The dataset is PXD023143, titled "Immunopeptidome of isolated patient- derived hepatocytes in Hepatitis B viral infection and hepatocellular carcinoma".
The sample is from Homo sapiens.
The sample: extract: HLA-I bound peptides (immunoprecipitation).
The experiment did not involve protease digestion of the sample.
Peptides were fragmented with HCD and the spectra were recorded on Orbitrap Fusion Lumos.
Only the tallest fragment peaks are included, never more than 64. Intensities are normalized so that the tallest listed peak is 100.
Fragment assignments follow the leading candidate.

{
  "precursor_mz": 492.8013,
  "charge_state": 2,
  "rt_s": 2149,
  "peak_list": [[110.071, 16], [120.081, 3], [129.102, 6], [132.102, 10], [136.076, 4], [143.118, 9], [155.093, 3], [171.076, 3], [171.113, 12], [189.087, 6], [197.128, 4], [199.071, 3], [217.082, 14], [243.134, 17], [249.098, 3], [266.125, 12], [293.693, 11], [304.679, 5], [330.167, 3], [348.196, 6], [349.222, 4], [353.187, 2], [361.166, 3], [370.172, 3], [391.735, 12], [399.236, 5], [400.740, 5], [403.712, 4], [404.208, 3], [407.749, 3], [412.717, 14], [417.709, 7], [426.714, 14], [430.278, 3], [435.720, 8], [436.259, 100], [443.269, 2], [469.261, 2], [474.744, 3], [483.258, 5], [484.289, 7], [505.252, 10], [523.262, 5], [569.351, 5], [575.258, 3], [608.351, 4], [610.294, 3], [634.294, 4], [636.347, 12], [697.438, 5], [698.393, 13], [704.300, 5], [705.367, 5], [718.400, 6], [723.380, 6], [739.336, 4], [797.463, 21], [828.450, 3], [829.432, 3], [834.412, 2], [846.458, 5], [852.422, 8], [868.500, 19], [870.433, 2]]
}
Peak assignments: 132.102 is y1, 430.278 is y4, 293.693 is y5++, 407.749 is y7++, 443.269 is y8++, 171.113 is b2, 391.735 is b7++, 569.351 is y5-NH3, 698.393 is y6-NH3, 797.463 is y7-NH3, 399.236 is y7-NH3++, 868.500 is y8-NH3, 608.351 is b6-H2O, 304.679 is b6-H2O++, 143.118 is a2, 484.289 is precursor-NH3++
ID: VAVERARAL (0.99)
Modifications: none | Chemical formula: C42H77N15O12 | Calculated mass: 983.5876 Da | Precursor error: +0.4 ppm | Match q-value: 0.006 | Order not shown by the fragments: V3-E4, A6-R7
Likely interfering peptide: HQKEISEL (2+), giving 266.125 is b2, 523.262 is b4, 636.347 is b5, 718.400 is y6, 723.380 is b6, 846.458 is y7, 852.422 is b7